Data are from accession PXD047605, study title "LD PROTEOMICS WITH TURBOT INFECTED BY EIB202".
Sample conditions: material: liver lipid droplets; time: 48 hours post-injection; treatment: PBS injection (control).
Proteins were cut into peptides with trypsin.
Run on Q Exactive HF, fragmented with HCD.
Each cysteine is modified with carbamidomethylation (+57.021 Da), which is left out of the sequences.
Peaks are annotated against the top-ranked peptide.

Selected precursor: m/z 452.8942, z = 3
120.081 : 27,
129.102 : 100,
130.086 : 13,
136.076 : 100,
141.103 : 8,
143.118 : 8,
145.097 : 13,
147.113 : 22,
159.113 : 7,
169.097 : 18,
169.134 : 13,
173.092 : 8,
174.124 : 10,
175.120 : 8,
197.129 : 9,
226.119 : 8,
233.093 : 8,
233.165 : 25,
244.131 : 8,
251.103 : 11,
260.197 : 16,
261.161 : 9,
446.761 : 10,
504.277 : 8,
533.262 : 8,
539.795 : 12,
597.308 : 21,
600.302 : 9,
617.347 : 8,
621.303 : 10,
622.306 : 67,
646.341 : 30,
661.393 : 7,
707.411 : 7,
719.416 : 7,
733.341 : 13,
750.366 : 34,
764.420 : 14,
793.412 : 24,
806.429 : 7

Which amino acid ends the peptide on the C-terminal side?
Lysine, i.e. K.

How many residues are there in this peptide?
The peptide is 11 residues long.

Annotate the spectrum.
120.08: immonium F, 129.10: y1-H2O, 130.09: y1-NH3, 136.08: immonium Y, 147.11: y1, 251.10: a2, 260.20: y2, 446.76: y7++, 504.28: y8++, 539.80: y9++, 597.31: y10++, 617.35: y5, 764.42: y6

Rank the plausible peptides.
  YDADKFEVELK | confident, 99%

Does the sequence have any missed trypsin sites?
The missed-cleavage count is 1, with no cut after K5.

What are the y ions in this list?
y1, y2, y5, y6, y7, y8, y9 and y10.

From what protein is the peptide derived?
Vitellogenin domain-containing protein (apoba, A0A8D3CAT6), residues 1151 to 1161; the same sequence is also encoded elsewhere (other genes: 2).